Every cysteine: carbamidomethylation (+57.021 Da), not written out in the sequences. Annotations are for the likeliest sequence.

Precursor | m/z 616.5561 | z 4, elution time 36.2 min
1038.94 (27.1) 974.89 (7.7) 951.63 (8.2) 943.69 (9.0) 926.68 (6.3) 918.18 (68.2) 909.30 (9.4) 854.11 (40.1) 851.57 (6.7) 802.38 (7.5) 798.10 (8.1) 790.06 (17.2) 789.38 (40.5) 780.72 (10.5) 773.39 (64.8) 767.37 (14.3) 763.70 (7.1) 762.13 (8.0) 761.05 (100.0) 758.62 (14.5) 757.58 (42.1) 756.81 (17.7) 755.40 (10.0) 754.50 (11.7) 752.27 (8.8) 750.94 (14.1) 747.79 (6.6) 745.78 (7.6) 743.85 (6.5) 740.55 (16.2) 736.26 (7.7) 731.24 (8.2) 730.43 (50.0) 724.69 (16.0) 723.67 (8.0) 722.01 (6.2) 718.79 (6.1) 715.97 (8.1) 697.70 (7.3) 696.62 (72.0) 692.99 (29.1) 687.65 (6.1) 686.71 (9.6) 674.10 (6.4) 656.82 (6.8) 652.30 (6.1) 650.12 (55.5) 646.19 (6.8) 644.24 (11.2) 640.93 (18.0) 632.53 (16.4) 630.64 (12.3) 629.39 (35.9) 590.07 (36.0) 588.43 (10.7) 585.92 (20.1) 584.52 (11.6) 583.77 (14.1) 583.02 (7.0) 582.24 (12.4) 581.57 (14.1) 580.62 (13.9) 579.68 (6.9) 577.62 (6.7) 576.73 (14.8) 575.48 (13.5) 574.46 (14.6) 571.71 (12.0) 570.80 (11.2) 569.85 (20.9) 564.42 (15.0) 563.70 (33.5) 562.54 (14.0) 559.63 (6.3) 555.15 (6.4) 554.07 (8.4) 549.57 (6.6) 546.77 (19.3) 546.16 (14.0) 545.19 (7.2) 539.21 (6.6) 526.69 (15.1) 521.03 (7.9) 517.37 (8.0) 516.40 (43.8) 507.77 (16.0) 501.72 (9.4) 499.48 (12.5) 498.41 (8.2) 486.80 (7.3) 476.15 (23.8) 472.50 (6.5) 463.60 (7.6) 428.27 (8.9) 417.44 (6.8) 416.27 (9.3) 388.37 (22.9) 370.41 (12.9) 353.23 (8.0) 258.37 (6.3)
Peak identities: y3 at 388.37; y4 at 516.40; y6 at 757.58; y8 at 943.69; y8 2+ at 472.50; b4 at 416.27; b8 at 951.63; b12 2+ at 632.53; b13 2+ at 696.62; b14 2+ at 761.05; b15 2+ at 789.38; b16 2+ at 854.11; b17 2+ at 918.18; b18 3+ at 650.12; b20 3+ at 730.43; b21 3+ at 773.39; y4-H2O at 498.41; y6-NH3 at 740.55; y5 or y11 2+ at 629.39; y4 isotope at 517.37; y6 isotope at 758.62
Match: GCTPHRELPTGGQEGEQLQLQK
P(correct): 0.99
Close rivals: none
PTMs: only the fixed ones
Formula: C102H167N33O36S
Matched intensity: 44%
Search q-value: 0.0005
Protein's organism: Mus musculus
Precursor neutral mass: 2462.195 Da
Order not shown by the fragments: G1-P4, H5-L8, P9-G12

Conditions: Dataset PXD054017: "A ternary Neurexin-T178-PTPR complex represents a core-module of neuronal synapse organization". Species in the dataset: Mus musculus and Rattus norvegicus. The proteins were cleaved with trypsin. Expect fragment mass errors of up to 0.5 m/z.